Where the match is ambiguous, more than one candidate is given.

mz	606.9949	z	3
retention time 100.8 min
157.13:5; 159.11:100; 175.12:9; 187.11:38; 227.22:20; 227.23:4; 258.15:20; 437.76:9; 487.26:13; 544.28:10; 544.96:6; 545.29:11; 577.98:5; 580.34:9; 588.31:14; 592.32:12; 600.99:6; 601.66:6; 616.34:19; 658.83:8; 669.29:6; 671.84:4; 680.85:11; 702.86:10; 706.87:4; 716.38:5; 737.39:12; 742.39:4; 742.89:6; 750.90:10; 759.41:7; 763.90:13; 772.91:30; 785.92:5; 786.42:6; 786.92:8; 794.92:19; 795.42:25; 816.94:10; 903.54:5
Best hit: SVALAILPVTLDTPTNR with a calcium ion in place of two protons (+37.947 Da); the site is not settled
Estimated confidence: tentative
Assignments:
- 159.11: a2+
- 187.11: b2+
- 772.91: y14-NH3++
- 258.15: b3+
- 588.31: y5+
- 487.26: y4+
- 680.85: y12-NH3++
- 545.29: y15+++ isotope
- 816.94: y15++
- 175.12: y1+
- 600.99: prec-H2O+++
- 544.96: y15+++
- 577.98: y16+++

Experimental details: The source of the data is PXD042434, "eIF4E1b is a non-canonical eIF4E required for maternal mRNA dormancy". Organism(s): Danio rerio. The proteins were cleaved with trypsin. Peptides were fragmented with HCD.